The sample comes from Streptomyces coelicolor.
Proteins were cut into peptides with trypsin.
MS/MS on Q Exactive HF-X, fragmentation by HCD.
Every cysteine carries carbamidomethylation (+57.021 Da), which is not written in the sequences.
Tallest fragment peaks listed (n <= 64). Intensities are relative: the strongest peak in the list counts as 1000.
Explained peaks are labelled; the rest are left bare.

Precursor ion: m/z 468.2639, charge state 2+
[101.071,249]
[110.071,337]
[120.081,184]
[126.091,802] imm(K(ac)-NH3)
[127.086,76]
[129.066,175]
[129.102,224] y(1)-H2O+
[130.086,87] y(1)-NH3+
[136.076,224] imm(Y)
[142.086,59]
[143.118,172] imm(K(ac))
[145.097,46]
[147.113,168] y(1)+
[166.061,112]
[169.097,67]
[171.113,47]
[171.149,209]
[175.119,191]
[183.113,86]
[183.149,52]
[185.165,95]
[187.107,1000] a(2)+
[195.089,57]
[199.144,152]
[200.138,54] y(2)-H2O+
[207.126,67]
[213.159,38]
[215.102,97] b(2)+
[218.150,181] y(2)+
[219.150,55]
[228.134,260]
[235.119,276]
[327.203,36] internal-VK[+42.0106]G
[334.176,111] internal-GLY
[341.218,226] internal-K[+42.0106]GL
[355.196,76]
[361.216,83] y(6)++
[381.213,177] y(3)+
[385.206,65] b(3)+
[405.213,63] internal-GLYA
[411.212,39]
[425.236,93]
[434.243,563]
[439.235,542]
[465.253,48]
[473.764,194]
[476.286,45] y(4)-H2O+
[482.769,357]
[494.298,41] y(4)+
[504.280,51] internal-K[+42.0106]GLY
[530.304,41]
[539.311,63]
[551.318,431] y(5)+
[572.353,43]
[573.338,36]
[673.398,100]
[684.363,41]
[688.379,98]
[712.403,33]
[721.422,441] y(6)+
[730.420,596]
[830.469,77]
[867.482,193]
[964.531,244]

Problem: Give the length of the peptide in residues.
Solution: Residues: 8.

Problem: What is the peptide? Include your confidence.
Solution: DVK[+42.0106]GLYAK, 99%

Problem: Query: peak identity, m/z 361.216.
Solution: m/z 361.216: y(6)++, the last 6 residues (KGLYAK), charge 2+.

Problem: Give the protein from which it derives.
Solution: Adenylyl-sulfate kinase (cysC, Q9ADG4), residues 121 to 128.

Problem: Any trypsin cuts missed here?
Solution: Count: 0.